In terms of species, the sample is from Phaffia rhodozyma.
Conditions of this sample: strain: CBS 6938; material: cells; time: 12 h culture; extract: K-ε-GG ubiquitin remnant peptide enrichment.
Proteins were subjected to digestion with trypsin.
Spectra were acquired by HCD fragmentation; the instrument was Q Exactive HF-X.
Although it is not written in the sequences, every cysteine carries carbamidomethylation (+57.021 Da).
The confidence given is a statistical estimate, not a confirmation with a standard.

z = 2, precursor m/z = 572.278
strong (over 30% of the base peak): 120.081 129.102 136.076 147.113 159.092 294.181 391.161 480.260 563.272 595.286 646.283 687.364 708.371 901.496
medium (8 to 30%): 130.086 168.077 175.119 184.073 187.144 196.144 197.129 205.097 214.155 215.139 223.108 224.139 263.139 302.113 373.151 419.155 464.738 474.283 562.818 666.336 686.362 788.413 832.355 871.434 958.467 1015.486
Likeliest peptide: QGSYLDWFK [high, 99%]
Modified residues: none; Matched intensity: 63%; Bond coverage: 8 of 8; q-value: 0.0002; From protein: Predicted oxidoreductase (A0A0F7SSW9); Position in protein: 329-337; Measured neutral mass: 1142.541 Da; Residues the ladder does not order: none
Marked peaks: 120.081 is imm. F | 129.102 is y1-18 | 130.086 is y1-17 | 136.076 is imm. Y | 147.113 is y1 | 159.092 is imm. W | 168.077 is b2-18 | 294.181 is y2 | 302.113 is internal DW | 419.155 is b4-17 | 480.260 is y3 | 563.272 is parent-18(2+) | 595.286 is y4 | 646.283 is b6-18 | 708.371 is y5 | 832.355 is b7-18 | 871.434 is y6 | 958.467 is y7 | 1015.486 is y8